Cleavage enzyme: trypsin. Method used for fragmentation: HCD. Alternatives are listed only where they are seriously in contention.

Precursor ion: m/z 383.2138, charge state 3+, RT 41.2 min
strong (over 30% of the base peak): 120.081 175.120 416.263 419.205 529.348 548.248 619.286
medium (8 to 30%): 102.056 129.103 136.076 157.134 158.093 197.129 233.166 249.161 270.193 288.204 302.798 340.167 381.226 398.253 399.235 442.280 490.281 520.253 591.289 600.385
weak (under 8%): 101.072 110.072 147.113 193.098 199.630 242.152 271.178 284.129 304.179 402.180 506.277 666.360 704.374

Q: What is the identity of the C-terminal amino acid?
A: Arginine (R).

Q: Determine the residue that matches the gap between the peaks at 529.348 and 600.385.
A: Subtraction gives 71.037, which matches the residue mass of alanine (A) (71.037).

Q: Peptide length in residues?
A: The peptide has 9 residues.

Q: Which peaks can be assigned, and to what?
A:
175.120  y(1)
288.204  y(2)
416.263  y(3)
529.348  y(4)
600.385  y(5)
304.179  b(2)
419.205  b(3)
548.248  b(4)
619.286  b(5)
158.093  y(1)-17
270.193  y(2)-18
271.178  y(2)-17
398.253  y(3)-18
399.235  y(3)-17
402.180  b(3)-17
520.253  a(4)
591.289  a(5)
242.152  int IQ
101.072  imm(Q)
102.056  imm(E)
120.081  imm(F)

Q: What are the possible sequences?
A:
1. RFDEAIQLR, 0.99

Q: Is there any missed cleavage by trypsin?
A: The sequence shows 1: after R1.

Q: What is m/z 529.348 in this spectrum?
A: m/z 529.348 is assigned as y(4), that is, the last 4 residues (IQLR), charge 1+.